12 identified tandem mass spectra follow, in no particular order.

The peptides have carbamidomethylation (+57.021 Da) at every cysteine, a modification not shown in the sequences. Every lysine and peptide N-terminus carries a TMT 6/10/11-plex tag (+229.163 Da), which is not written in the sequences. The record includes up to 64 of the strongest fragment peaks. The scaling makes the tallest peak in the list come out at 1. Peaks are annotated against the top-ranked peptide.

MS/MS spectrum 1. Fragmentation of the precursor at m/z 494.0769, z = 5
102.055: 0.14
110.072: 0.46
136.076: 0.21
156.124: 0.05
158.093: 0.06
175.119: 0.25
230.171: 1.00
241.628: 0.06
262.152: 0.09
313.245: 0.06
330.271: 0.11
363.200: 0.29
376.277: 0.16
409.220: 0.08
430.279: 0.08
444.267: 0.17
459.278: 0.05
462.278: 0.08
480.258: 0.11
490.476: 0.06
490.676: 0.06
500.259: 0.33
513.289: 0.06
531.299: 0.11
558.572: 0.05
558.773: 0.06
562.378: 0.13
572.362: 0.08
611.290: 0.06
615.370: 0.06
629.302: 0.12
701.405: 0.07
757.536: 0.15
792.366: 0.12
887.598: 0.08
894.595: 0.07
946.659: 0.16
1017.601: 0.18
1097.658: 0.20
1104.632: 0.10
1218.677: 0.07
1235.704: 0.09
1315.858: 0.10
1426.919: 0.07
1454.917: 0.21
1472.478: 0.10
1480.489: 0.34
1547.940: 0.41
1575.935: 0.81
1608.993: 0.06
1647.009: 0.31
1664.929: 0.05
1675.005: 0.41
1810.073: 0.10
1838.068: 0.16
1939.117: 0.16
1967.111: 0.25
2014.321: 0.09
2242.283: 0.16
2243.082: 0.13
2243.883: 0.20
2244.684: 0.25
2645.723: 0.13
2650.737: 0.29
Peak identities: 175.119 is y1+ | 262.152 is y2+ | 363.200 is y3+ | 500.259 is y4+ | 629.302 is y5+ | 792.366 is y6+ | 444.267 is b2+ | 531.299 is b3+ | 1017.601 is b5+ | 1104.632 is b6+ | 1218.677 is b7+ | 1575.935 is b8+ | 1675.005 is b9+ | 1838.068 is b10+ | 1967.111 is b11+ | 158.093 is y1-NH3+ | 241.628 is y4-H2O++ | 611.290 is y5-H2O+ | 513.289 is b3-H2O+ | 1547.940 is a8+ | 1647.009 is a9+ | 1810.073 is a10+ | 1939.117 is a11+ | 490.476 is precursor-H2O^5 | 490.676 is precursor-NH3^5 | 102.055 is Imm-E | 110.072 is Imm-H | 136.076 is Imm-Y | 230.171 is intact tag
Call: VDSEKSNKVYEHTSR
Probability: 0.99
Mods: only the fixed ones; Source protein: Transcriptional regulator ATRX (ATRX, P46100)

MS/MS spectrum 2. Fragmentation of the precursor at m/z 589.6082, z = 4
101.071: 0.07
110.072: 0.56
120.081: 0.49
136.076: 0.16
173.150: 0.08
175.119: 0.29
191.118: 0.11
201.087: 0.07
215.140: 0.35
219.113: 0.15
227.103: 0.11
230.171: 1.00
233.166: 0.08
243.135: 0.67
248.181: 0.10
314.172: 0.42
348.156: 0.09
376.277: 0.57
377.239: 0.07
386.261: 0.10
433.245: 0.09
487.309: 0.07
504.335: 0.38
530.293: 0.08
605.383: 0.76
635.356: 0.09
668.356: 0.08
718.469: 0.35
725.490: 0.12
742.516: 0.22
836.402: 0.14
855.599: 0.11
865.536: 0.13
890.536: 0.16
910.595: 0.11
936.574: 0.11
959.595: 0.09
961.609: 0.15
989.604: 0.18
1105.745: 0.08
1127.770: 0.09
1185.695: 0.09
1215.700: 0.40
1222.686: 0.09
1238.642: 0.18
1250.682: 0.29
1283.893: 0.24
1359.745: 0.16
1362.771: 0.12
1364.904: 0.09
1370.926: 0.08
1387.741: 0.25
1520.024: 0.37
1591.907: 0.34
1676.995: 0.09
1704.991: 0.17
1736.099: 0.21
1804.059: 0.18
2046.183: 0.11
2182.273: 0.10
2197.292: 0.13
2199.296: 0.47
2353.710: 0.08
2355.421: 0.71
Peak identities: 175.119 is y1+ | 742.516 is y4+ | 855.599 is y5+ | 1105.745 is y7+ | 1520.024 is y9+ | 1736.099 is y11+ | 377.239 is b1+ | 836.402 is b5+ | 1250.682 is b7+ | 1387.741 is b8+ | 725.490 is y4-NH3+ | 1222.686 is a7+ | 1359.745 is a8+ | 2355.421 is precursor+ | 101.071 is Imm-Q | 110.072 is Imm-H | 120.081 is Imm-F | 230.171 is intact tag
Call: FQDTDGKHLLPKIR
Probability: 0.99
Mods: only the fixed ones; Source protein: 6-phosphogluconate dehydrogenase, decarboxylating (PGD, P52209)

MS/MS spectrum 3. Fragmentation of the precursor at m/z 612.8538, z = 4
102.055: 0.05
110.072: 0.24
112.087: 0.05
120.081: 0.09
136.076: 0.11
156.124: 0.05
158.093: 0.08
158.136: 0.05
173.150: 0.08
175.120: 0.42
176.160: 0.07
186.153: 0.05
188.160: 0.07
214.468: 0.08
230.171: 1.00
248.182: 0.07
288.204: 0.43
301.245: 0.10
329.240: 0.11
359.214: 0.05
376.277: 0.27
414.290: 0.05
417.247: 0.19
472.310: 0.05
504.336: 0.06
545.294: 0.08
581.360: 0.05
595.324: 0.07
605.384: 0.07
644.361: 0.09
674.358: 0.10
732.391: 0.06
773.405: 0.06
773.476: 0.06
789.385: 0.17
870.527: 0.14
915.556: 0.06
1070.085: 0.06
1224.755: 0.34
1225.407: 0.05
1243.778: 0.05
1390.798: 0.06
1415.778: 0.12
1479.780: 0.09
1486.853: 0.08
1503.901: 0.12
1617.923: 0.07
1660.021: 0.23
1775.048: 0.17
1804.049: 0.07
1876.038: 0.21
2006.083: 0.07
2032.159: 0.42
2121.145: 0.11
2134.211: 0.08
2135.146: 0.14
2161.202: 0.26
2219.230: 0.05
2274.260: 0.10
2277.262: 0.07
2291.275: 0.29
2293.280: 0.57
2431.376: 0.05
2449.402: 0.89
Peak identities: 175.120 is y1+ | 288.204 is y2+ | 417.247 is y3+ | 732.391 is y6+ | 1660.021 is y10+ | 1775.048 is y11+ | 329.240 is b1+ | 674.358 is b4+ | 789.385 is b5+ | 1804.049 is b10+ | 2032.159 is b12+ | 2161.202 is b13+ | 158.093 is y1-NH3+ | 301.245 is a1+ | 102.055 is Imm-E | 112.087 is Imm-R-NH3 | 230.171 is intact tag
Call: VETDDVKKNSLDELR
Probability: 0.99
Mods: only the fixed ones; Source protein: CD2-associated protein (CD2AP, Q9Y5K6)

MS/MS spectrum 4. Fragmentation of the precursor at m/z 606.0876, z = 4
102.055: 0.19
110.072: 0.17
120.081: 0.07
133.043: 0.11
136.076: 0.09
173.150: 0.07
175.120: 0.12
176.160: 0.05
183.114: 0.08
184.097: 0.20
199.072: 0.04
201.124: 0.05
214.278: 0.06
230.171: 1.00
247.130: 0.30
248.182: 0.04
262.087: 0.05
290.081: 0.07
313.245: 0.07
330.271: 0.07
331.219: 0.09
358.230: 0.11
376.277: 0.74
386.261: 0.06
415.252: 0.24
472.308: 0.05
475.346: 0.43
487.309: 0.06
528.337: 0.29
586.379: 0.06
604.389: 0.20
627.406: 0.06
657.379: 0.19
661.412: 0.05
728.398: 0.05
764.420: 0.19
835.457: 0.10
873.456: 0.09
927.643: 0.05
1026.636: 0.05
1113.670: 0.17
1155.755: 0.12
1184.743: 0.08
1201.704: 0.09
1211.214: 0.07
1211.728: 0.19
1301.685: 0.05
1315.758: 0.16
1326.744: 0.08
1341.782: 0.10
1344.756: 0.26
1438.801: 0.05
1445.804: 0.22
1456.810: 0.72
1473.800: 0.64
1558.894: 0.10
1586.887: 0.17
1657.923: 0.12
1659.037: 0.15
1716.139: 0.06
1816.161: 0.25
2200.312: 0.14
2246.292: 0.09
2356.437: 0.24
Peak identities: 376.277 is y1+ | 475.346 is y2+ | 604.389 is y3+ | 764.420 is y4+ | 835.457 is y5+ | 358.230 is b1+ | 415.252 is b2+ | 528.337 is b3+ | 657.379 is b4+ | 873.456 is b6+ | 1344.756 is b8+ | 1473.800 is b9+ | 1586.887 is b10+ | 1657.923 is b11+ | 586.379 is y3-H2O+ | 1326.744 is b8-H2O+ | 728.398 is b9-H2O++ | 1445.804 is a9+ | 1558.894 is a10+ | 102.055 is Imm-E | 133.043 is Imm-C(cam) | 230.171 is intact tag
Call: QGLETDNKELACEVK
Probability: 0.99
Mods: only the fixed ones; Source protein: Myosin-10 (MYH10, P35580)

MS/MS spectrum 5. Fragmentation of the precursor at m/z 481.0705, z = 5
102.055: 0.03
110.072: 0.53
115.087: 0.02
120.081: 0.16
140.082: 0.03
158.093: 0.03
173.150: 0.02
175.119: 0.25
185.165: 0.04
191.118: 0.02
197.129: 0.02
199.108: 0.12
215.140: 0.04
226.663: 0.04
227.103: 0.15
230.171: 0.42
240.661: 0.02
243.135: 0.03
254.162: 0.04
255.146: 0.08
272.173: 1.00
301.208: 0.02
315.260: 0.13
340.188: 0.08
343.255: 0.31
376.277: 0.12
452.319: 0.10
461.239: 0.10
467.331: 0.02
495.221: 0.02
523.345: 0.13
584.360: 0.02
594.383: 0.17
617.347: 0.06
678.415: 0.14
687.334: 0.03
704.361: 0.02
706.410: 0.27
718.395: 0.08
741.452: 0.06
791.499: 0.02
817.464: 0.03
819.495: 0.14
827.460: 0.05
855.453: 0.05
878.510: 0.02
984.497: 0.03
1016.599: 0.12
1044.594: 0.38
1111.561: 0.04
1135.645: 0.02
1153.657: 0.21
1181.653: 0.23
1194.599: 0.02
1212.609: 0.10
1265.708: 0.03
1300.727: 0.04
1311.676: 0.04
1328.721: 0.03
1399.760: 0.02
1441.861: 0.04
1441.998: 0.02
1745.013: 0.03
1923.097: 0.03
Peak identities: 175.119 is y1+ | 272.173 is y2+ | 343.255 is b1+ | 240.661 is b2++ | 706.410 is b4+ | 819.495 is b5+ | 158.093 is y1-NH3+ | 254.162 is y2-H2O+ | 255.146 is y2-NH3+ | 315.260 is a1+ | 452.319 is a2+ | 678.415 is a4+ | 791.499 is a5+ | 199.108 is int. PE-CO | 215.140 is int. EL-CO | 227.103 is int. PE | 243.135 is int. EL | 340.188 is int. PEL | 495.221 is int. DHEL | 617.347 is int. GSKD | 102.055 is Imm-E | 110.072 is Imm-H | 230.171 is intact tag
Call: IHPELVTGSKDHELDPR
Probability: 0.90
Mods: only the fixed ones; Source protein: Hamartin (TSC1, Q92574)

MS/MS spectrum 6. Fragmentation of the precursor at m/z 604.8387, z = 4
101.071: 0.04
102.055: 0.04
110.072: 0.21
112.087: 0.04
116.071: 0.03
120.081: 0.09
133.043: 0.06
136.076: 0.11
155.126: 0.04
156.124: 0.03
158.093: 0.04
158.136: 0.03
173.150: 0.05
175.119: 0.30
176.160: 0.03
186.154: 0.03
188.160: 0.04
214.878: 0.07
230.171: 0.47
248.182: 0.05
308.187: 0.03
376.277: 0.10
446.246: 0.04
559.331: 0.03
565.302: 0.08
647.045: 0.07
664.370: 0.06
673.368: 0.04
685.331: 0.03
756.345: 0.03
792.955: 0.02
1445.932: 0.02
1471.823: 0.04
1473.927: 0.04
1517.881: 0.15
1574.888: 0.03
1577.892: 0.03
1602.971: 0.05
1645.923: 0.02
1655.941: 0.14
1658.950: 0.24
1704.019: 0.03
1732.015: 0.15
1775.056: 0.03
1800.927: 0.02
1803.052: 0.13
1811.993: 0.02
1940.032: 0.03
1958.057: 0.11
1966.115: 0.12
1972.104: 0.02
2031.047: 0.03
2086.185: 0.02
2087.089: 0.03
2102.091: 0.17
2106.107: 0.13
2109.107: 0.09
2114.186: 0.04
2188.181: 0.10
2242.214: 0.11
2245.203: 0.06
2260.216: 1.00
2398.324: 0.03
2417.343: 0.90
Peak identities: 175.119 is y1+ | 685.331 is y5+ | 446.246 is b2+ | 559.331 is b3+ | 1473.927 is b7+ | 1602.971 is b8+ | 1732.015 is b9+ | 1803.052 is b10+ | 1966.115 is b11+ | 2242.214 is b13+ | 158.093 is y1-NH3+ | 1445.932 is a7+ | 1704.019 is a9+ | 1775.056 is a10+ | 102.055 is Imm-E | 112.087 is Imm-R-NH3 | 120.081 is Imm-F | 136.076 is Imm-Y | 230.171 is intact tag
Call: SELAKKEEEAYFER
Probability: 0.99
Mods: only the fixed ones; Source protein: Pre-mRNA-splicing factor 18 (PRPF18, Q99633)

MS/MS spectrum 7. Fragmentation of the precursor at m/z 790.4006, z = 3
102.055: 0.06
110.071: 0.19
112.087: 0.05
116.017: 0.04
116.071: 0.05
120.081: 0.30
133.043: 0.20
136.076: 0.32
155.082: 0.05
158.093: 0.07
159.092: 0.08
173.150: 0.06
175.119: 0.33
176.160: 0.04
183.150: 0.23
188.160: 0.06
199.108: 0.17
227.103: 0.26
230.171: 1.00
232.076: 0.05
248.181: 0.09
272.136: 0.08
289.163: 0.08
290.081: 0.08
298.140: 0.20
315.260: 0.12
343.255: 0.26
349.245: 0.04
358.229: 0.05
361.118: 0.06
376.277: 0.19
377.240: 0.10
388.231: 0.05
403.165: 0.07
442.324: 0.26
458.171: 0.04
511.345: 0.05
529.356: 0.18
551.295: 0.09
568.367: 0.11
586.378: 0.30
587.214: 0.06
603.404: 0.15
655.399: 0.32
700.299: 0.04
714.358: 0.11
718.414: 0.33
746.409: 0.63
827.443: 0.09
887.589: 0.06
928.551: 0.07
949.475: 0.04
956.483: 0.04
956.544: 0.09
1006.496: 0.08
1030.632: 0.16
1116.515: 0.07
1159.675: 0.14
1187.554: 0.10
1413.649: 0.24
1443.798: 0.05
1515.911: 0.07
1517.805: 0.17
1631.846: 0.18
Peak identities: 175.119 is y1+ | 289.163 is y2+ | 388.231 is y3+ | 551.295 is y4+ | 714.358 is y5+ | 827.443 is y6+ | 956.483 is y7+ | 1116.515 is y8+ | 1187.554 is y9+ | 1413.649 is y11+ | 343.255 is b1+ | 442.324 is b2+ | 529.356 is b3+ | 586.378 is b4+ | 746.409 is b5+ | 956.544 is b7+ | 158.093 is y1-NH3+ | 272.136 is y2-NH3+ | 511.345 is b3-H2O+ | 568.367 is b4-H2O+ | 315.260 is a1+ | 718.414 is a5+ | 928.551 is a7+ | 298.140 is int. PEA | 361.118 is int. EAC | 403.165 is int. CEL | 458.171 is int. PEAC | 587.214 is int. PEACE | 700.299 is int. PEACEL | 102.055 is Imm-E | 112.087 is Imm-R-NH3 | 133.043 is Imm-C(cam) | 136.076 is Imm-Y | 230.171 is intact tag
Call: IVSGCPLPEACELYYVNR
Probability: 0.99
Mods: only the fixed ones; Source protein: RNA cytidine acetyltransferase (NAT10, Q9H0A0)

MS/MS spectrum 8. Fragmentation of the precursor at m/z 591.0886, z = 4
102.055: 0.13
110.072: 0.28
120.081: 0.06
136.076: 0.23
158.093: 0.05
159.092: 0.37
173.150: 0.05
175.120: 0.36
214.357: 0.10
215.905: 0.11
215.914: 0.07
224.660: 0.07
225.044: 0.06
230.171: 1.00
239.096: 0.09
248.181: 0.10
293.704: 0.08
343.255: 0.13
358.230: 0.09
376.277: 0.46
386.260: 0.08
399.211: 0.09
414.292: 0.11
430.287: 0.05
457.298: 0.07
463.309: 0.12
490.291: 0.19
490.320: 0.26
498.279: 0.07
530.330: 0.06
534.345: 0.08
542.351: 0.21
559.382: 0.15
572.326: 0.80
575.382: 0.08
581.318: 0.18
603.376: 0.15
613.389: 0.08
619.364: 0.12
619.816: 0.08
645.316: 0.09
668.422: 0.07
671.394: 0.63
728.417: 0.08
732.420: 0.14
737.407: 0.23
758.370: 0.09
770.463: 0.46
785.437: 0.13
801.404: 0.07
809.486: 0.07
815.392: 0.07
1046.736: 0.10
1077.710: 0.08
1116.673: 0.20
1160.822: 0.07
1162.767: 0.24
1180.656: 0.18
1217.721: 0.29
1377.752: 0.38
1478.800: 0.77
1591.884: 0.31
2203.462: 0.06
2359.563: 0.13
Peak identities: 175.120 is y1+ | 530.330 is y7++ | 1116.673 is y8+ | 1217.721 is y9+ | 1377.752 is y10+ | 1478.800 is y11+ | 1591.884 is y12+ | 358.230 is b1+ | 457.298 is b2+ | 572.326 is b3+ | 671.394 is b4+ | 770.463 is b5+ | 158.093 is y1-NH3+ | 230.171 is intact tag
Call: QVDVVITCTGNKNVVTR
Probability: 0.99
Mods: only the fixed ones; Source protein: S-adenosylhomocysteine hydrolase-like protein 1 (AHCYL1, O43865)

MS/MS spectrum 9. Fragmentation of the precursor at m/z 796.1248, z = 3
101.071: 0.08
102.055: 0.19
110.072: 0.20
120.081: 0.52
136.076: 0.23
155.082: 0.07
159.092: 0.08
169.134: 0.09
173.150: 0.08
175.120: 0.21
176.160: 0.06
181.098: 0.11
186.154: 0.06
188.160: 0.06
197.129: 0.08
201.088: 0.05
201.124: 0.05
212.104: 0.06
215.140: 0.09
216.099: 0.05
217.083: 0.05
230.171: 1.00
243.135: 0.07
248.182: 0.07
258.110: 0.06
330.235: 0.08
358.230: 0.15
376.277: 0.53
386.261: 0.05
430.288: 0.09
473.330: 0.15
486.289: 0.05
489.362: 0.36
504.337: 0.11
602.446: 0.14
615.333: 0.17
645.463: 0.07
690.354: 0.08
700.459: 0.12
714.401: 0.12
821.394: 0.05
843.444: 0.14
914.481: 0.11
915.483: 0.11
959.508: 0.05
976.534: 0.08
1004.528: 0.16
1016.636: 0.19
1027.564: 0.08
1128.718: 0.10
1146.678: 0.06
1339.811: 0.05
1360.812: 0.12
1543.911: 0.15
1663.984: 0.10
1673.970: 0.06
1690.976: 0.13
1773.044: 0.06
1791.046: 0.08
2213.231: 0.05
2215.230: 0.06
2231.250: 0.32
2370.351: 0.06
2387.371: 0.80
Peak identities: 175.120 is y1+ | 645.463 is y3+ | 1016.636 is y6+ | 358.230 is b1+ | 486.289 is b2+ | 615.333 is b3+ | 714.401 is b4+ | 843.444 is b5+ | 914.481 is b6+ | 1027.564 is b7+ | 330.235 is a1+ | 101.071 is Imm-Q | 102.055 is Imm-E | 230.171 is intact tag | 915.483 is b6+ isotope
Call: QQEVEAITLELEELKR
Probability: 0.99
Mods: only the fixed ones; Source protein: Structural maintenance of chromosomes protein 2 (SMC2, O95347)

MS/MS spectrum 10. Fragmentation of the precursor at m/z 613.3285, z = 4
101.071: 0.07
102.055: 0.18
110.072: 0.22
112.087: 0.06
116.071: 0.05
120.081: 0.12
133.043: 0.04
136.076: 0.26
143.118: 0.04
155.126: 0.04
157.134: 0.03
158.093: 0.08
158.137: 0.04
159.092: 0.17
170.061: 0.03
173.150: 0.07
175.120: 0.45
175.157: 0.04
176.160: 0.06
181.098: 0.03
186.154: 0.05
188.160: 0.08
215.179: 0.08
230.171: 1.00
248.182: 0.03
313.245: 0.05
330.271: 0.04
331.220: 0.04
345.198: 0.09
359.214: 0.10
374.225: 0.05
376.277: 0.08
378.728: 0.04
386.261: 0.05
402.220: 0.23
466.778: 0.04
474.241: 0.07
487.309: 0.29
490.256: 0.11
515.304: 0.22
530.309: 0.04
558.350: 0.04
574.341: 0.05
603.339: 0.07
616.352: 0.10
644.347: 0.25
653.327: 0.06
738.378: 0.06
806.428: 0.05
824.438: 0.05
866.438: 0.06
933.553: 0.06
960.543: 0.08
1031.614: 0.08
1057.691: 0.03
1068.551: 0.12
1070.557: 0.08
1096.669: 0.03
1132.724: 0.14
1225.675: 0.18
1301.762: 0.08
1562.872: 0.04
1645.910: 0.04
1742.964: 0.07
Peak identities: 175.120 is y1+ | 1132.724 is y5+ | 1562.872 is y8+ | 345.198 is b1+ | 402.220 is b2+ | 515.304 is b3+ | 644.347 is b4+ | 158.093 is y1-NH3+ | 558.350 is y5-NH3++ | 1645.910 is y9-CH4SO+ | 1742.964 is y10-CH4SO+ | 824.438 is b6-CH4SO+ | 374.225 is a2+ | 487.309 is a3+ | 616.352 is a4+ | 102.055 is Imm-E | 112.087 is Imm-R-NH3 | 159.092 is Imm-W | 230.171 is intact tag
Call: DGIEPM(+15.99)WEDEKNKR
Probability: 0.99
Mods: oxidation on M6; Source protein: Eukaryotic translation initiation factor 4E (EIF4E, P06730)

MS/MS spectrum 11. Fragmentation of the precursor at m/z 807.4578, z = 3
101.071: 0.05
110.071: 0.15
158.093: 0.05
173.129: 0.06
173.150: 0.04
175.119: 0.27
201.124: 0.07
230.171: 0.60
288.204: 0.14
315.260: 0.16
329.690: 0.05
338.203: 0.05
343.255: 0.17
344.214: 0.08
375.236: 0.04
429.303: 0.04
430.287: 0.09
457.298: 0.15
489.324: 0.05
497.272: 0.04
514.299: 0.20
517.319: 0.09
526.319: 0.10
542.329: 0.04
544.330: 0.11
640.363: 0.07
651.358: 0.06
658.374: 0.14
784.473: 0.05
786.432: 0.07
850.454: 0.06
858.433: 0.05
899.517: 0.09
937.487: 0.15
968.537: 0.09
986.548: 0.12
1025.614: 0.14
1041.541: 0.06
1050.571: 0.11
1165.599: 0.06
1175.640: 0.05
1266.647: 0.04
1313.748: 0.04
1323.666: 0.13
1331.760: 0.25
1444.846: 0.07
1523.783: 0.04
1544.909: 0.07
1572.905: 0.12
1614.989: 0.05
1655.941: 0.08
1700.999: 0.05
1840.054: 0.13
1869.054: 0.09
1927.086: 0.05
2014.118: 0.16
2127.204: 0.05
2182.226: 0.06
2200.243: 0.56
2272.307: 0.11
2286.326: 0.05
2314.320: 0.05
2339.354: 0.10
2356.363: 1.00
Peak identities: 175.119 is y1+ | 288.204 is y2+ | 375.236 is y3+ | 343.255 is b1+ | 430.287 is b2+ | 517.319 is b3+ | 1331.760 is b9+ | 1444.846 is b10+ | 1572.905 is b11+ | 158.093 is y1-NH3+ | 784.473 is y7-CH4SO+ | 1025.614 is y9-CH4SO+ | 1840.054 is y15-CH4SO+ | 1927.086 is y16-CH4SO+ | 2014.118 is y17-CH4SO+ | 1313.748 is b9-H2O+ | 1655.941 is b12-CH4SO+ | 1869.054 is b14-CH4SO+ | 315.260 is a1+ | 489.324 is a3+ | 1544.909 is a11+ | 101.071 is Imm-Q | 230.171 is intact tag
Call: ISSPTGSKDLQM(+15.99)VNISLR
Probability: 0.99
Mods: oxidation on M12; Source protein: Prohibitin-2 (PHB2, Q99623)

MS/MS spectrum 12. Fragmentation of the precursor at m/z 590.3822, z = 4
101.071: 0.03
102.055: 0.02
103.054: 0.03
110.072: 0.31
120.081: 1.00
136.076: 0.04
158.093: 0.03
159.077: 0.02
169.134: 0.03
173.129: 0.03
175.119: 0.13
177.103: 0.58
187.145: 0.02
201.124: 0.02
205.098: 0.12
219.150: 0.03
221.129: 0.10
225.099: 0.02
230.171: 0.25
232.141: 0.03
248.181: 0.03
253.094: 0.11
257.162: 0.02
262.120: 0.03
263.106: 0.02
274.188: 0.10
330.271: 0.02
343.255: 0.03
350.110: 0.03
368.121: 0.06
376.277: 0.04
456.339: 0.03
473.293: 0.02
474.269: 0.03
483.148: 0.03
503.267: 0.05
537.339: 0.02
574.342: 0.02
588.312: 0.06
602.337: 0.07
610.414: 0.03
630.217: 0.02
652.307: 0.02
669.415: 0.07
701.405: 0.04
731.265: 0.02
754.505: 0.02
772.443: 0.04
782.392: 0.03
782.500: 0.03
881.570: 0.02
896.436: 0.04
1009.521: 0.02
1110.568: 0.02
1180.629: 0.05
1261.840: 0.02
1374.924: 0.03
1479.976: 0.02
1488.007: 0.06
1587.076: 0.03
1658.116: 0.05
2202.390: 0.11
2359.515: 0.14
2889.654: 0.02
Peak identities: 175.119 is y1+ | 1261.840 is y7+ | 1374.924 is y8+ | 1488.007 is y9+ | 1587.076 is y10+ | 1658.116 is y11+ | 503.267 is b3+ | 602.337 is b4+ | 701.405 is b5+ | 772.443 is b6+ | 158.093 is y1-NH3+ | 574.342 is a4+ | 102.055 is Imm-E | 230.171 is intact tag
Call: SEGVVAVLLTKKSLAR
Probability: 0.90
Mods: only the fixed ones; Source protein: Fatty acid synthase (FASN, P49327)

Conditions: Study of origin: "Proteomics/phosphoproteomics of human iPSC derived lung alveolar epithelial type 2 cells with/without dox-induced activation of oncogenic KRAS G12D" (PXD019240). Sampled organism(s): Homo sapiens. Cleaved with trypsin. The mass spectrometer used for acquisition was Q Exactive HF-X. These are deconvoluted peaks, so an ion of higher charge, the precursor included, can appear at its 1+ m/z.